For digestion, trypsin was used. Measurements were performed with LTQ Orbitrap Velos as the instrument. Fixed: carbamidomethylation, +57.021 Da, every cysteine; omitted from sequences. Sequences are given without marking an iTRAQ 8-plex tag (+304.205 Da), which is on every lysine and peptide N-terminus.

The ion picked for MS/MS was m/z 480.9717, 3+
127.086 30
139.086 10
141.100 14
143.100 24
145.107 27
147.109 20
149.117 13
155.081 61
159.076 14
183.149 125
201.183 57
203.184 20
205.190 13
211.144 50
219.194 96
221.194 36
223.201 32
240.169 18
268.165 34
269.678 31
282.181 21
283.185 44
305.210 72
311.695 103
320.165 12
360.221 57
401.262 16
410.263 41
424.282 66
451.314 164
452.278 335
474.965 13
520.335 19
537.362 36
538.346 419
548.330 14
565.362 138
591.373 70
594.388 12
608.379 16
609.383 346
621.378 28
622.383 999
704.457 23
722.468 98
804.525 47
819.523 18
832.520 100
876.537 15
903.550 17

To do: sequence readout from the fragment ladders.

Taking the precursor at m/z 480.9717 with its charge of 3+, we get a neutral mass of 1439.893 Da.

We read the y series from the C-terminus, starting from water plus a proton (19.018):
y1 451.314: +432.296 = K(+304.21)
y2 538.346: +87.032 = S
y3 609.383: +71.037 = A
y4 722.468: +113.085 = L/I
y5 819.523: +97.055 = P
y6 876.537: +57.014 = G
The gap from the last y ion to the whole peptide (MH+) is 564.36, which corresponds to a gap (could be F + L/I, after taking off the terminal +304.21, in either order)

b ladder, starting at 1.007 for a proton, read from the N-terminus:
b1 452.278: +451.271 = F with the terminal +304.21
b2 565.362: +113.084 = L/I
b3 622.383: +57.021 = G
b5 832.520: +210.137 = a gap (could be L/I + P, in either order)
b6 903.550: +71.030 = A
Final b -> MH+ less water: 519.34 = a gap (could be K(+304.21) + S, in either order)

Result: FLGPLASK, 1439.896 Da (calculated). The ladders do not distinguish L from I.

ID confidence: 0.99
Marked peaks: internal-GP-CO 127.086, internal-GP 155.081, internal-AS 159.076, internal-PL-CO 183.149, internal-PL 211.144, internal-LGP 268.165, y(2)²⁺ 269.678, internal-PLA 282.181, whole tag 305.210, y(5)-H2O²⁺ 401.262, y(5)²⁺ 410.263, a(1) 424.282, y(1) 451.314, b(1) 452.278, precursor-H2O³⁺ 474.965, y(2)-H2O 520.335, a(2) 537.362, y(2) 538.346, b(2) 565.362, y(3)-H2O 591.373, a(3) 594.388, y(3) 609.383, b(3) 622.383, y(4)-H2O 704.457, y(4) 722.468, a(5) 804.525, y(5) 819.523, b(5) 832.520, y(6) 876.537, b(6) 903.550